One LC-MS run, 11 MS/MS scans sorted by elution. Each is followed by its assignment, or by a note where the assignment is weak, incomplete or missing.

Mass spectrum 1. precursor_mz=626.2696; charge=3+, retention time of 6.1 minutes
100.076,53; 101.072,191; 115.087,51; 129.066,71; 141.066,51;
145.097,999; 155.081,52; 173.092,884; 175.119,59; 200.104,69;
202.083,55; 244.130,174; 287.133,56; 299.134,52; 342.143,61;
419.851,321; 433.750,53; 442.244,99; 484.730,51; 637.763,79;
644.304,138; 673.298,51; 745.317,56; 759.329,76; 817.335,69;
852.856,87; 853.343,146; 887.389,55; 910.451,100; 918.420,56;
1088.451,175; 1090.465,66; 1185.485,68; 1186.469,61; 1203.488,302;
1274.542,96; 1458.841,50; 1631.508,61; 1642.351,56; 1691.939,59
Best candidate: TAASGGSAADSNQDSDTH[Carbamidomethyl]K
Estimated confidence: 0.70
Peaks accounted for: 101.07 [imm. Q] | 145.10 [a2] | 155.08 [b2-H2O] | 173.09 [b2] | 202.08 [internal-SN] | 244.13 [b3] | 442.24 [y3] | 637.76 [y11++] | 644.30 [y5] | 745.32 [y14++] | 759.33 [y6] | 817.34 [y16++] | 852.86 [y17++] | 887.39 [y7] | 1088.45 [y9] | 1185.49 [y10-H2O] | 1186.47 [y10-NH3] | 1203.49 [y10] | 1274.54 [y11]

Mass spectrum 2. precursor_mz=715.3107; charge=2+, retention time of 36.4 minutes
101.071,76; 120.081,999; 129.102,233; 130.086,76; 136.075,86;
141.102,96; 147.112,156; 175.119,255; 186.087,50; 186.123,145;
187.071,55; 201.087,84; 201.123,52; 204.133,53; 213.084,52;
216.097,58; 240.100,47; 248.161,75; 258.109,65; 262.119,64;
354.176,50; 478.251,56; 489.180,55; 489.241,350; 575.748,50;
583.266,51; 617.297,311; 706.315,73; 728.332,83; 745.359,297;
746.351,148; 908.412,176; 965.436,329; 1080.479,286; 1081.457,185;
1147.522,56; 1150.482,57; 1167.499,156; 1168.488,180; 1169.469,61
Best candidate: GGFSDGYQQGGAER at M+1
Estimated confidence: 0.99
Matched intensity: 66%
Bond coverage: 8 of 13
Taxon: Chlorella vulgaris
Peaks accounted for: 101.07 [imm. Q] | 120.08 [imm. F] | 136.08 [imm. Y] | 175.12 [y1] | 186.09 [internal-QG] | 201.09 [internal-AE] | 240.10 [internal-GAE-H2O] | 258.11 [internal-GAE] | 262.12 [b3] | 489.24 [y5] | 575.75 [y11-NH3++] | 617.30 [y6] | 728.33 [y7-NH3] | 745.36 [y7] | 908.41 [y8] | 965.44 [y9] | 1080.48 [y10] | 1150.48 [y11-NH3] | 1167.50 [y11]

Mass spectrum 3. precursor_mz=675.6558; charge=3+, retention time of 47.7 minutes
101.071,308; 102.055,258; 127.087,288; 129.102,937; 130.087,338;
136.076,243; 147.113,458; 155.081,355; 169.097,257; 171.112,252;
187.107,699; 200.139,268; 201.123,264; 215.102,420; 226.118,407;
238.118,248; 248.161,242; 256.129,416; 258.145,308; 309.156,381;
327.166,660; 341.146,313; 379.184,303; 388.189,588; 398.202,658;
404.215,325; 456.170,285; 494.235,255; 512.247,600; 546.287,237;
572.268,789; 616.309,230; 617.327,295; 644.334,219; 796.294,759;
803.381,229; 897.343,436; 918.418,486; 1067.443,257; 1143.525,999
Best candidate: [Delta:H(2)C(2)]-AGTAANPTTAPQDDAAAAGAEK
Estimated confidence: 0.90
Matched intensity: 68%
Bond coverage: 12 of 21
Taxon: Chlorella vulgaris
Peaks accounted for: 101.07 [imm. Q] | 102.06 [imm. E] | 127.09 [a2] | 129.10 [y1-H2O] | 130.09 [y1-NH3] | 147.11 [y1] | 155.08 [b2] | 169.10 [internal-AP] | 226.12 [internal-PQ] | 238.12 [b3-H2O] | 256.13 [b3] | 258.15 [y2-H2O] | 309.16 [b4-H2O] | 327.17 [b4] | 341.15 [internal-PQD] | 398.20 [b5] | 404.22 [y4] | 456.17 [internal-PQDD] | 494.24 [b6-H2O] | 512.25 [b6] | 546.29 [y6] | 572.27 [y12++] | 617.33 [y7] | 803.38 [y9] | 918.42 [y10] | 1143.53 [y12]

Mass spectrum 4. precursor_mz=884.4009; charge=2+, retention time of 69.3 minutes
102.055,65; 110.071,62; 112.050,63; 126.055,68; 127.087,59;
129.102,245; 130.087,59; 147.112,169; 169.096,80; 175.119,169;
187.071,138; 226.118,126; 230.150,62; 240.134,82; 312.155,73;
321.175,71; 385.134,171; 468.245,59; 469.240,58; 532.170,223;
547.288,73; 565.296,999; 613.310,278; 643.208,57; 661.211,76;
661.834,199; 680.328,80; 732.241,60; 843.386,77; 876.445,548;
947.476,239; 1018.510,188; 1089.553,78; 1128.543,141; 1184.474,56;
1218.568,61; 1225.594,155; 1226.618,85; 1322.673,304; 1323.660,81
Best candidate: QSEGM[Oxidation]EAAAPVDPFSSK at M+1
Estimated confidence: 0.99
Matched intensity: 65%
Bond coverage: 9 of 16
Taxon: Chlorella vulgaris
Peaks accounted for: 102.06 [imm. E] | 129.10 [y1-H2O] | 130.09 [y1-NH3] | 147.11 [y1] | 169.10 [internal-AP] | 187.07 [internal-EG] | 240.13 [internal-AAP] | 312.16 [internal-PVD] | 321.18 [y3] | 385.13 [b4-NH3] | 468.25 [y4] | 532.17 [b5-NH3] | 547.29 [y5-H2O] | 565.30 [y5] | 661.21 [b6-NH3] | 680.33 [y6] | 732.24 [b7-NH3] | 876.45 [y8] | 947.48 [y9] | 1018.51 [y10] | 1089.55 [y11] | 1184.47 [b12-H2O]

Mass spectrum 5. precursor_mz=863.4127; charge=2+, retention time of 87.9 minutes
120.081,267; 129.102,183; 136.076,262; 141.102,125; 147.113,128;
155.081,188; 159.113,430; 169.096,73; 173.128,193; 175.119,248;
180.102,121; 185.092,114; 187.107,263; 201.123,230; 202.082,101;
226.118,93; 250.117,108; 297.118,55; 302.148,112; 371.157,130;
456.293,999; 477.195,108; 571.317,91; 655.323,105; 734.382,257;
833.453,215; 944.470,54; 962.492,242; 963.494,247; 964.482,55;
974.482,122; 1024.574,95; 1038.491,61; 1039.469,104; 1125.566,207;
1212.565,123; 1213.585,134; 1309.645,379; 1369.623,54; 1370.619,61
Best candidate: SVDNPSYEVYDPIAR at M+1
Estimated confidence: 0.99
Matched intensity: 59%
Bond coverage: 9 of 14
Taxon: Chlorella vulgaris
Peaks accounted for: 136.08 [imm. Y] | 159.11 [a2] | 169.10 [b2-H2O] | 175.12 [y1] | 185.09 [internal-PS] | 187.11 [b2] | 456.29 [y4] | 477.20 [internal-PSYE] | 571.32 [y5] | 655.32 [y11++] | 734.38 [y6] | 833.45 [y7] | 962.49 [y8] | 963.49 [y8 isotope] | 1125.57 [y9] | 1309.65 [y11]

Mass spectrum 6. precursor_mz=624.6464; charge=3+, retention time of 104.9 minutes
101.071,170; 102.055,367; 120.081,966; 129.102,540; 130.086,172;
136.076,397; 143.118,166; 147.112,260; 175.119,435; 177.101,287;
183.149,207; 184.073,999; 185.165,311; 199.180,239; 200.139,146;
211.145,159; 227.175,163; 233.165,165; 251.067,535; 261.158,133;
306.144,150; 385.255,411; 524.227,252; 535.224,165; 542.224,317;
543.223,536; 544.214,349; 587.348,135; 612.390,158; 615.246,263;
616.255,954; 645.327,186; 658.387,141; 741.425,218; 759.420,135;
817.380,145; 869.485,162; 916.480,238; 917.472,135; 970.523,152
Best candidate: ADEQAAAAAGVEEAEAIVR at M+1
Estimated confidence: 0.60
Peaks accounted for: 101.07 [imm. Q] | 102.06 [imm. E] | 175.12 [y1] | 587.35 [y5] | 658.39 [y6] | 916.48 [y8]

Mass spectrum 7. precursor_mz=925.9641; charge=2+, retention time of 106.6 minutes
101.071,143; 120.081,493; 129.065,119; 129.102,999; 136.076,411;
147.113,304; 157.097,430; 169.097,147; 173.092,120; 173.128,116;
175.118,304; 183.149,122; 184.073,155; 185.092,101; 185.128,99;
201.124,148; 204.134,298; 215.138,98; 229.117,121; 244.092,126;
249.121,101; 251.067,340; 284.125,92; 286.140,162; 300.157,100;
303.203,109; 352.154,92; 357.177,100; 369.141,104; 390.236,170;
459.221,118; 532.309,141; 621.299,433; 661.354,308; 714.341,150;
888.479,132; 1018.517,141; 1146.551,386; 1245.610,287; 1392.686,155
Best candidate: GVEATFVEEQVEAASVGK at M+1
Estimated confidence: 0.99
Matched intensity: 52%
Bond coverage: 10 of 17
Taxon: Chlorella vulgaris
Peaks accounted for: 101.07 [imm. Q] | 120.08 [imm. F] | 129.10 [a2] | 147.11 [y1] | 157.10 [b2] | 173.09 [internal-AT] | 201.12 [internal-VE-CO] | 204.13 [y2] | 229.12 [internal-VE] | 249.12 [internal-TF] | 286.14 [b3] | 300.16 [internal-VEA] | 303.20 [y3] | 357.18 [b4] | 390.24 [y4] | 532.31 [y6] | 661.35 [y7] | 888.48 [y9]

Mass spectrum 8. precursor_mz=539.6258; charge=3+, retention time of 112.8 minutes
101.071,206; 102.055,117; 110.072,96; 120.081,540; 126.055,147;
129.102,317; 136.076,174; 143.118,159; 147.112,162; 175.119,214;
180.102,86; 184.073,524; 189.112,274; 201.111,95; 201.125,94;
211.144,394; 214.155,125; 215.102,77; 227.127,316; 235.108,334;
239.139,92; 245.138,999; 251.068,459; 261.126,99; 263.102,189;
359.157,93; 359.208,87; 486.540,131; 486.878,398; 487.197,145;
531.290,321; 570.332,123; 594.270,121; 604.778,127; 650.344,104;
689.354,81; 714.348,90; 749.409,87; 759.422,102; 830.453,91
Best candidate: LM[Oxidation]SLDLPAGVDIEVK at M+1
Estimated confidence: 0.80
Peaks accounted for: 102.06 [imm. E] | 129.10 [y1-H2O] | 147.11 [y1] | 261.13 [b2] | 689.35 [b6] | 759.42 [y7] | 830.45 [y8]

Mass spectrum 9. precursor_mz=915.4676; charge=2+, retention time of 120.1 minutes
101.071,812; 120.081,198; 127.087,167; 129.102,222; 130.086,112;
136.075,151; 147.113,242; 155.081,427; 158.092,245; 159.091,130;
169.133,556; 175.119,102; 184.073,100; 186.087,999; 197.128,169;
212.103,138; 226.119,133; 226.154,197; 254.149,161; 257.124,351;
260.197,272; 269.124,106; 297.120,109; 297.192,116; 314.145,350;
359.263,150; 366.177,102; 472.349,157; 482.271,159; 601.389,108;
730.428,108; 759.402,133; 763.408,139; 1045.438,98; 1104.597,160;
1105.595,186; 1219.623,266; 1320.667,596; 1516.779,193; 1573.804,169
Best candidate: AAGGGPVTDSTWEELVLK
Estimated confidence: 0.75
Peaks accounted for: 129.10 [y1-H2O] | 130.09 [y1-NH3] | 147.11 [y1] | 159.09 [imm. W] | 186.09 [internal-AGG] | 212.10 [internal-GGP] | 254.15 [internal-GPV] | 257.12 [b4] | 260.20 [y2] | 269.12 [internal-GGGP] | 314.15 [b5] | 359.26 [y3] | 472.35 [y4] | 601.39 [y5] | 730.43 [y6] | 1104.60 [y9] | 1105.60 [y9 isotope] | 1219.62 [y10] | 1320.67 [y11] | 1516.78 [y13] | 1573.80 [y14]

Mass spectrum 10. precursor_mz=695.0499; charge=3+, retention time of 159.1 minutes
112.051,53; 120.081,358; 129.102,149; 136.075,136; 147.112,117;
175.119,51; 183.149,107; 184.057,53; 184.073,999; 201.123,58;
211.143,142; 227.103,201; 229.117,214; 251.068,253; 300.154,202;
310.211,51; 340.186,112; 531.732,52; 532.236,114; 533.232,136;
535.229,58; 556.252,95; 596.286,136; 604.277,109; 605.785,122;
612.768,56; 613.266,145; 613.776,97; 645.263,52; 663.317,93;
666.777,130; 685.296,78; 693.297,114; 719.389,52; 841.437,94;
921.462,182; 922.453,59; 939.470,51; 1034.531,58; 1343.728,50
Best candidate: IDAVPEIPLVISDAAESLTK at M+2
Estimated confidence: 0.90
Matched intensity: 17%
Bond coverage: 6 of 19
Taxon: Chlorella vulgaris
Peaks accounted for: 129.10 [y1-H2O] | 147.11 [y1] | 201.12 [a2] | 229.12 [b2] | 300.15 [b3] | 719.39 [y7] | 1034.53 [y10] | 1343.73 [y13]

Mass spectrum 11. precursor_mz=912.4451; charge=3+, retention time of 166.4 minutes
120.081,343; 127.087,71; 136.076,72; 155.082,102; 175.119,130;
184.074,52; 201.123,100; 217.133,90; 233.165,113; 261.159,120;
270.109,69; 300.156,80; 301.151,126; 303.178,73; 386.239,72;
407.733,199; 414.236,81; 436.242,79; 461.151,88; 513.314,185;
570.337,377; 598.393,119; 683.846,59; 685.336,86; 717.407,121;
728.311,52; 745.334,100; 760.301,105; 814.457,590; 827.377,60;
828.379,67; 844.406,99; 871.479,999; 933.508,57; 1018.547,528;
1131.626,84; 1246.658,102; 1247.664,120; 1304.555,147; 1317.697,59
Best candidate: VSNLSEDVTEDDLADLFGPFGPIQR at M+1
Estimated confidence: 0.99
Matched intensity: 89%
Bond coverage: 16 of 24
Taxon: Chlorella vulgaris
Peaks accounted for: 120.08 [imm. F] | 127.09 [internal-GP-CO] | 155.08 [internal-GP] | 175.12 [y1] | 201.12 [internal-LS] | 233.17 [internal-LF-CO] | 261.16 [internal-LF] | 300.16 [internal-DLA] | 301.15 [b3] | 303.18 [y2] | 386.24 [a4] | 407.73 [y7++] | 414.24 [b4] | 436.24 [y8++] | 461.15 [internal-TEDD] | 513.31 [y4] | 570.34 [y5] | 717.41 [y6] | 728.31 [b7-NH3] | 745.33 [b7] | 814.46 [y7] | 827.38 [b8-NH3] | 828.38 [b8-NH3 isotope] | 844.41 [b8] | 871.48 [y8] | 1018.55 [y9] | 1131.63 [y10] | 1246.66 [y11] | 1247.66 [y11 isotope] | 1304.56 [b12] | 1317.70 [y12]

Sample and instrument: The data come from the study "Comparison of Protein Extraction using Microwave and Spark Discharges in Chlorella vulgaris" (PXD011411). The sample originates from Chlorella vulgaris. The study compares protein extraction from the green alga Chlorella vulgaris by classical microwave treatment and by a self-developed spark discharge (plasma), and looks at protein modifications to judge which method is gentler. Proteins were recovered from the supernatant and the pellet, processed either directly after treatment or after 2 h incubation on ice. Conditions of this sample: material: whole cells; treatment: spark discharge; extract: pellet; time: directly processed. Protease for the digest: trypsin. Measured on Q Exactive (HCD).